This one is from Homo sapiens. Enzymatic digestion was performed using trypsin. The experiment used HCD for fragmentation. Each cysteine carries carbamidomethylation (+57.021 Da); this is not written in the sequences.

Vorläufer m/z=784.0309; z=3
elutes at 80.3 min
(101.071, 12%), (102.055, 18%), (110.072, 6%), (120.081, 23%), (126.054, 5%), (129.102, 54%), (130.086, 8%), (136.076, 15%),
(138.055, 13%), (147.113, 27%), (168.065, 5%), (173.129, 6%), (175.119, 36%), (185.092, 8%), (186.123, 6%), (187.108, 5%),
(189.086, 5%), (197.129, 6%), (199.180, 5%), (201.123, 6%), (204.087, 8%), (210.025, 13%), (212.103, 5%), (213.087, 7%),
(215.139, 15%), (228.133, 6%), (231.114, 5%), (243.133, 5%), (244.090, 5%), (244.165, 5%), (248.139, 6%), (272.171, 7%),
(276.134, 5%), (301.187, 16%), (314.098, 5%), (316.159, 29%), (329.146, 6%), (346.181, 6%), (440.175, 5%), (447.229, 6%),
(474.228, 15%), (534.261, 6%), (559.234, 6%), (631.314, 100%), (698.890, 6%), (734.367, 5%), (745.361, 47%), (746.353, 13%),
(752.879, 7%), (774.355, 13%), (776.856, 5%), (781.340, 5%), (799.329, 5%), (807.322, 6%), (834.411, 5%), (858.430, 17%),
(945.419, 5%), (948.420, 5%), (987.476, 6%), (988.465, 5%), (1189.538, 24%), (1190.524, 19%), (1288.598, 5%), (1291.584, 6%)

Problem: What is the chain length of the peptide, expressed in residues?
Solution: Number of residues: 23.

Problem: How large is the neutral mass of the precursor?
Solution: 2349.071 Da, from (m/z − 1.00728) × 3.

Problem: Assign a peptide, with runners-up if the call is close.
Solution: STGTETGSNINVN[Deamidated]SELNPSTGNR
Conf.: 0.98

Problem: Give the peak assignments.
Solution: immonium E at 102.055; y(1) at 175.119; b(2) at 189.086; y(6)++ at 316.159; b(4)-H2O at 329.146; y(3) at 346.181; y(4) at 447.229; y(5) at 534.261; b(6)-H2O at 559.234; y(6) at 631.314; y(7) at 745.361; y(8) at 858.430; b(10) at 948.420; y(9) at 987.476; y(11) at 1189.538; y(12) at 1288.598

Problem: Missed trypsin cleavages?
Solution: The peptide contains none.

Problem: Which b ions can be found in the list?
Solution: b2 and b10.